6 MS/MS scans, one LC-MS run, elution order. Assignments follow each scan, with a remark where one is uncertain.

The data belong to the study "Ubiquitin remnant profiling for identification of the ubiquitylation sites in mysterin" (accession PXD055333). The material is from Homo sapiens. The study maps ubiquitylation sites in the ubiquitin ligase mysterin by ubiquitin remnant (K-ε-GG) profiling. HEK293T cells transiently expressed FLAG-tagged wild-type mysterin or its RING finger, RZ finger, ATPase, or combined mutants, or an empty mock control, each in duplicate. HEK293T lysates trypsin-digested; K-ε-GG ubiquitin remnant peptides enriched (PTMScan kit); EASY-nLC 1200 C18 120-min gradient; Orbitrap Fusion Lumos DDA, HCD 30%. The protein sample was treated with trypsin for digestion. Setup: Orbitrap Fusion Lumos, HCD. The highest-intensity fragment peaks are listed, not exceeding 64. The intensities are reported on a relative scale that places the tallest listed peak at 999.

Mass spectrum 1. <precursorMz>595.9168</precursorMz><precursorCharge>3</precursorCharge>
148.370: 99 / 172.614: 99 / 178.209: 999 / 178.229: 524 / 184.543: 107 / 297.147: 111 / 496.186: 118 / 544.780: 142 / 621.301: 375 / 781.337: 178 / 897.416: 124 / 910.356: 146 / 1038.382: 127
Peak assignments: y5+ 621.301, y6+ +C[+57.0215] 781.337, y7+ +E 910.356
Interpretation: VK[+114.0429]MDC[+57.0215]QEC[+57.0215]PEGYR
Est. probability: 0.90

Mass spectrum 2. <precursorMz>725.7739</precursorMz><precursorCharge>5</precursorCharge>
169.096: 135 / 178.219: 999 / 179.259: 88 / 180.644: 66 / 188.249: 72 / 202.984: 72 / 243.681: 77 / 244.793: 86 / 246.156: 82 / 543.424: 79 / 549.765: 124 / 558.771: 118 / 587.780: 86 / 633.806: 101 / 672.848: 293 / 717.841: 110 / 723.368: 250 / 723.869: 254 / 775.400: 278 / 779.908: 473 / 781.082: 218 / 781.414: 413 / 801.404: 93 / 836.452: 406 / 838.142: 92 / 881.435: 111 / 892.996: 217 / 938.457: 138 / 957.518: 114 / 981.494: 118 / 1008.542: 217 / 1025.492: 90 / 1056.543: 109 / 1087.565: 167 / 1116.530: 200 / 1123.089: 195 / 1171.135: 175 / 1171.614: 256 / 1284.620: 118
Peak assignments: y11++ 672.848, y12++ +T 723.368, y13++ +L 779.908, y14++ +L 836.452, y15++ +I 892.996, y16++ +E 957.518, y21+++ 781.082, b11+ 1116.530, b11++ 558.771, b13+ +PA 1284.620, b11-H2O++ 549.765, b13-H2O++ 633.806, int. AP 169.096, y12++ isotope 723.869, y21+++ isotope 781.414
Interpretation: GDK[+114.0429]ADKASASAPAPASATEILLTPAREEQPPQHR
Est. probability: 0.35
Other possibilities: GDKADK[+114.0429]ASASAPAPASATEILLTPAREEQPPQHR (0.25)

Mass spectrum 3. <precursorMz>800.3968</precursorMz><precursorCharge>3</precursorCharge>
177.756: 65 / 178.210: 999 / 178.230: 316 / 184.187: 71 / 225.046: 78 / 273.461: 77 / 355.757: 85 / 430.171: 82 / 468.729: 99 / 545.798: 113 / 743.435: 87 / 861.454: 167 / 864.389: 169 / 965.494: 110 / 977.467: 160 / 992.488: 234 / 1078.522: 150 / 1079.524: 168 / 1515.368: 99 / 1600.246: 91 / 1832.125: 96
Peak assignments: y9+ 864.389, y10+ +L 977.467, y11+ +T 1078.522, b7+ 861.454, b8+ +M 992.488, b9+ +S 1079.524
Interpretation: ALRDEYIMSK[+114.0429]TLGSGAC[+57.0215]GEVK
Est. probability: 0.90

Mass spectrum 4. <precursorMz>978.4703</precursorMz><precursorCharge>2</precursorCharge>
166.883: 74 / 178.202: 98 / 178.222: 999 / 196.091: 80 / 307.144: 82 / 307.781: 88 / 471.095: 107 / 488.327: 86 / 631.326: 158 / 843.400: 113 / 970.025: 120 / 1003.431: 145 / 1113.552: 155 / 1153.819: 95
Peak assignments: y2+ +C[+57.0215]K 307.144, y5+ +PNL 631.326, y7+ +PD 843.400, y8+ +C[+57.0215] 1003.431, b9+ 1113.552
Interpretation: K[+114.0429]GQSPLDLC[+57.0215]PDPNLC[+57.0215]K
Est. probability: 0.90

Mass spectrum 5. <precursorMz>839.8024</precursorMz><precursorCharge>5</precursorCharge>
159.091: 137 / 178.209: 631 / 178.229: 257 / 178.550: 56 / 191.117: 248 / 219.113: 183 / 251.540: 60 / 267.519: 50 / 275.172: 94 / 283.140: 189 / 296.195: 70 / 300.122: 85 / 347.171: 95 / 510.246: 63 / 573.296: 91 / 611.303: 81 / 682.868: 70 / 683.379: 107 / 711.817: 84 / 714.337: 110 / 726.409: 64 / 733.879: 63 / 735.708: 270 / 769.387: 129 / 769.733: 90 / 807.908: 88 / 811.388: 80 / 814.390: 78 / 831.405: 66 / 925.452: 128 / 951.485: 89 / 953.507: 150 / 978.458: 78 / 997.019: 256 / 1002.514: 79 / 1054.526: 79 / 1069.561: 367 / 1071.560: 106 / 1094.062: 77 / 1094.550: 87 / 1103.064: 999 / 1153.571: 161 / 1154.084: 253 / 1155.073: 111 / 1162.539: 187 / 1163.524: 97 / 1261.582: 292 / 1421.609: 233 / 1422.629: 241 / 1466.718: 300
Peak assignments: y2+ +QK 275.172, y5+ +EYF 714.337, y12+ 1466.718, y12++ 733.879, y16++ 953.507, y17++ +S 997.019, y18++ +D 1054.526, y19++ +P 1103.064, y19+++ 735.708, y20++ +T 1153.571, y20+++ 769.387, y21+++ +W 831.405, y24+++ +PAN 925.452, b2+ +AF 219.113, b3+ +Q 347.171, b10+ 1162.539, b11+ +V 1261.582, b12+ +C[+57.0215] 1421.609, y19-H2O++ 1094.062, y19-NH3++ 1094.550, a2+ 191.117, int. PAN 283.140, int. PDSPTI 611.303, immonium W 159.091
Interpretation: AFQYVETHGEVC[+57.0215]PANWTPDSPTIKPSPAASK[+114.0429]EYFQK
Est. probability: 0.85

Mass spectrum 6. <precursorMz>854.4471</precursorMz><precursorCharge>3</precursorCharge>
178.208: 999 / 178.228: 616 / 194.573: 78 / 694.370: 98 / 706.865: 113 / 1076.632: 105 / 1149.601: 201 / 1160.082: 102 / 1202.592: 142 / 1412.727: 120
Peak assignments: y8+ 1202.592, y10+ +PL 1412.727, y10++ 706.865, b10+ 1149.601
Interpretation: SVTRPAFLYNPLNK[+114.0429]QIDWER
Est. probability: 0.60